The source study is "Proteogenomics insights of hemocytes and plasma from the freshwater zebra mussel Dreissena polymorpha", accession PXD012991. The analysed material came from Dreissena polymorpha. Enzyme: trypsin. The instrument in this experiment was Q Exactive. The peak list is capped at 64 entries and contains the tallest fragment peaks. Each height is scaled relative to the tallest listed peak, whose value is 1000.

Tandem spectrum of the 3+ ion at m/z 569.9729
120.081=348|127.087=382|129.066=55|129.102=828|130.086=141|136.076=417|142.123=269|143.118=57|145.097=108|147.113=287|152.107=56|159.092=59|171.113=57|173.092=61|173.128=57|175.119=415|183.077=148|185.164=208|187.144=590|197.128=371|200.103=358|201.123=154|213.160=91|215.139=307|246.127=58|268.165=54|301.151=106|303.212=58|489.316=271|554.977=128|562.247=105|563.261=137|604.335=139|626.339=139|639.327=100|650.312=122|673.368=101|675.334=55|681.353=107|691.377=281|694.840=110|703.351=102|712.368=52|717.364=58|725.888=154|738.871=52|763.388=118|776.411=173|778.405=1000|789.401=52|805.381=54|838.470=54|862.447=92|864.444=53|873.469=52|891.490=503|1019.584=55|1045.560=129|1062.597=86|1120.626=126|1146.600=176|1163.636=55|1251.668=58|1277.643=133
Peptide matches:
  [Carbamyl]-ITAQMTKISSDSVRK: 0.75
Fragment assignments: 129.102 (a1), 130.086 (y1-NH3), 145.097 (int(TA-CO)), 147.113 (y1), 173.092 (int(TA)), 173.128 (int(IS-CO)), 200.103 (int(AQ)), 201.123 (int(IS)), 301.151 (int(TAQ)), 303.212 (y2), 489.316 (y4), 604.335 (y5), 626.339 (y11^2), 673.368 (y6-H2O), 691.377 (y6), 694.840 (b13-NH3^2), 703.351 (b13^2), 725.888 (y13^2), 776.411 (y14^2), 778.405 (y7), 873.469 (y8-H2O), 891.490 (y8), 1019.584 (y9), 1120.626 (y10), 1251.668 (y11)